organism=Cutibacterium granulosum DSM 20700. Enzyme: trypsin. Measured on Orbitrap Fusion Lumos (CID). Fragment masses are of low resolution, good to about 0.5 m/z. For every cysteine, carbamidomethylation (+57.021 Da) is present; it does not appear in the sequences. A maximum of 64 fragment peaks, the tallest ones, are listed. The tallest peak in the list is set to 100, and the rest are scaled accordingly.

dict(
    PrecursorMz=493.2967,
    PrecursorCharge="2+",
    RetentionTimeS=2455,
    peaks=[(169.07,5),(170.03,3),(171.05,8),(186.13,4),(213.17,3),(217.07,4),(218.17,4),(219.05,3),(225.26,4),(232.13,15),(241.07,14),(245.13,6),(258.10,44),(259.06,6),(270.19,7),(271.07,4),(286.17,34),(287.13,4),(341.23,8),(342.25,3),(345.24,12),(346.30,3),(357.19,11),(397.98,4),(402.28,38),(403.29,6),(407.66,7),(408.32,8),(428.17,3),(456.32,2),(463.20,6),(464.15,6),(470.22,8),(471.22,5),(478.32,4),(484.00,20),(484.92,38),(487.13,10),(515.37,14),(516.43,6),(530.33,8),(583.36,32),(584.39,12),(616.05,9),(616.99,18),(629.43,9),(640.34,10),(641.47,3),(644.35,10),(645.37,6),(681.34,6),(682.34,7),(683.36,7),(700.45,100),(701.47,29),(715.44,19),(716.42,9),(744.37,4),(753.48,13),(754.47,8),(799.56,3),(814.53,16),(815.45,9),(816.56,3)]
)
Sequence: WVAVQALAK (0.90); AVVAELGLGR as its M+1 isotope (0.05)
The fragments do not clearly separate these candidates.
Matched intensity: 39%; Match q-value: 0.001; Measured neutral mass: 984.579 Da; Order taken from the database: A6-L7, A8-K9
Peak assignments under the best match:
* 218.17 = y2
* 258.10 = a2
* 286.17 = b2
* 357.19 = b3
* 402.28 = y4
* 403.29 = y4 13C
* 456.32 = b4
* 530.33 = y5
* 629.43 = y6
* 700.45 = y7
* 701.47 = y7 13C
* 799.56 = y8